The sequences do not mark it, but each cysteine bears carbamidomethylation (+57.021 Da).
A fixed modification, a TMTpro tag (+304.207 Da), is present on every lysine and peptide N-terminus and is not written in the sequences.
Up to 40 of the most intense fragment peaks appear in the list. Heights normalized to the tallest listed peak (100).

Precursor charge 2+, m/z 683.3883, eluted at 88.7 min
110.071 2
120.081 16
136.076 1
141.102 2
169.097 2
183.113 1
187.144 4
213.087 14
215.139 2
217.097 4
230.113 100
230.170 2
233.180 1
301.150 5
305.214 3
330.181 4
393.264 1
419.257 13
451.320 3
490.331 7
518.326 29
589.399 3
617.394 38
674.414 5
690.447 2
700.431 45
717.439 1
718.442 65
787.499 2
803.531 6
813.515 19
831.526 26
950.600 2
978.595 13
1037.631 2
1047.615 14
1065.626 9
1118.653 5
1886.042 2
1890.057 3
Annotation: y2 +PN = 230.113, y3 +A = 301.150, b1 +N = 419.257, b2 +V = 518.326, b3 +V = 617.394, b4 +T = 718.442, b5 +I = 831.526, b6 +F = 978.595, b7 +S = 1065.626, y2-17 = 213.087, b4-18 = 700.431, b5-18 = 813.515, b7-18 = 1047.615, b8-18 = 1118.653, a2 = 490.331, a3 = 589.399, a4 = 690.447, a5 = 803.531, a6 = 950.600, a7 = 1037.631, int AP-28 = 141.102, int AP = 169.097, int TI-28 = 187.144, int TI = 215.139, Imm-F = 120.081, intact tag = 305.214
ID: NVVTIFSAPN
Certainty: 99%
Could also be: -
Molecular formula: C56[13C]7H101N13[15N]2O18; Calculated mass: 1364.7625 Da; Intensity explained: 93%; Precursor neutral mass: 1364.762 Da; Termini: one end was not made by the enzyme; Order not fixed by the main ion series: P9-N10

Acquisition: Sample organism: Rattus norvegicus. Recorded for this sample: material: hippocampus; time: aged (70 weeks old at start); tmt mix: ethanol gavage and water gavage rats; fraction: 12. Digestion protease: trypsin. The spectra were recorded on Q Exactive HF.